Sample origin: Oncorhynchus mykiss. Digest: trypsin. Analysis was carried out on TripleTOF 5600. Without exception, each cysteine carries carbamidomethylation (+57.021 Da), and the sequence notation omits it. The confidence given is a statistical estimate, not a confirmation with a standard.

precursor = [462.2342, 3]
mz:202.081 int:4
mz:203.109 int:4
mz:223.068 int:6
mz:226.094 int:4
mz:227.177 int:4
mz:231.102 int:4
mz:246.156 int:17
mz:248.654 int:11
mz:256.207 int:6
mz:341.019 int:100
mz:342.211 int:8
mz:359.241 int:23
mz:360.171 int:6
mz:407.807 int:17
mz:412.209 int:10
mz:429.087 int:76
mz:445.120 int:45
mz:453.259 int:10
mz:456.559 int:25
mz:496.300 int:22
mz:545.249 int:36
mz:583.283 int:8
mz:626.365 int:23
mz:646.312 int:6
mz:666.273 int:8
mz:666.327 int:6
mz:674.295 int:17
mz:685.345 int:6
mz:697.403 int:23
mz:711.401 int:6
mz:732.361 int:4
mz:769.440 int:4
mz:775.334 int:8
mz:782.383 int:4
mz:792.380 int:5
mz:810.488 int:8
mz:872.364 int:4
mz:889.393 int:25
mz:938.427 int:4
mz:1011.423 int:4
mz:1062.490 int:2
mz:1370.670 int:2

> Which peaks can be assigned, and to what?
545.249 -> b4, 889.393 -> b7, 456.559 -> parent-NH3+++, 359.241 -> y3, 496.300 -> y4, 246.156 -> y2, 674.295 -> b5, 248.654 -> y4++, 412.209 -> b3-H2O, 775.334 -> b6, 342.211 -> y3-NH3, 711.401 -> y6, 872.364 -> b7-NH3, 938.427 -> y8-NH3

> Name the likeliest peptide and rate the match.
RLCDETNHLAR
Conf.: fairly confident

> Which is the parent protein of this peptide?
Arachidonate 15-lipoxygenase B-like (LOC110534564, A0A8C7VFT6), residues 121 to 131; it is shared, with other genes numbering 2.